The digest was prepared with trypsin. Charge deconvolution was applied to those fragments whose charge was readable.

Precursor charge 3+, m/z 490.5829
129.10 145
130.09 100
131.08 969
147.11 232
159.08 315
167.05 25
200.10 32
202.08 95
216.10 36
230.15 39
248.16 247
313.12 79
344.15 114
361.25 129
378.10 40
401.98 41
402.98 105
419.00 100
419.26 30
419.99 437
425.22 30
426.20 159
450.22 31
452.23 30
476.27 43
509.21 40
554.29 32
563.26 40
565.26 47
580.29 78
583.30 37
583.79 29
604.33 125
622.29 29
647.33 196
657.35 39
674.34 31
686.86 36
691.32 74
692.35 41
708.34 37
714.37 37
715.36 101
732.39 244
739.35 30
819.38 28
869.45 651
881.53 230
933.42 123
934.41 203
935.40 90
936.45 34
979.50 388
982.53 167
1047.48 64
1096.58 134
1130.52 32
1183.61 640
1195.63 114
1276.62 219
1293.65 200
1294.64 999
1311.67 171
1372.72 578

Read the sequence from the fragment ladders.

A neutral mass of 1468.727 Da follows from the precursor at m/z 490.5829 with charge 3+.

y ladder, read from the C-terminal end, beginning with water plus a proton (19.018):
y1 147.11: +128.09 = K
y2 248.16: +101.05 = T
y3 361.25: +113.09 = L/I
y4 476.27: +115.02 = D
y5 604.33: +128.06 = Q
y6 732.39: +128.06 = Q
y7 869.45: +137.06 = H
y8 982.53: +113.08 = L/I
y9 1096.58: +114.05 = N
y10 1183.61: +87.03 = S
y11 1311.67: +128.06 = Q
Gap from the last y ion to MH+: 158.06 = a gap consistent with A + S, or G + T

Sequence with mass gaps: [gap 158.06]QSNLHQQDLTK. Any L could be I.

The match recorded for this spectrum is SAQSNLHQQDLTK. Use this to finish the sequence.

158.06 = SA (calculated 158.069)
The peptide's calculated mass is 1468.727 Da.

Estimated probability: 99%
Peak identities:
m/z 147.11: y1
m/z 248.16: y2
m/z 361.25: y3
m/z 476.27: y4
m/z 604.33: y5
m/z 732.39: y6
m/z 869.45: y7
m/z 982.53: y8
m/z 1096.58: y9
m/z 1183.61: y10
m/z 1311.67: y11
m/z 159.08: b2
m/z 129.10: y1-H2O
m/z 130.09: y1-NH3
m/z 230.15: y2-H2O
m/z 714.37: y6-H2O
m/z 715.36: y6-NH3
m/z 583.30: y10-H2O^2+
m/z 583.79: y10-NH3^2+
m/z 1293.65: y11-H2O
m/z 1294.64: y11-NH3
m/z 647.33: y11-H2O^2+
m/z 131.08: a2
m/z 200.10: AQ internal
m/z 202.08: SN internal
m/z 216.10: QS internal
m/z 509.21: HQQD internal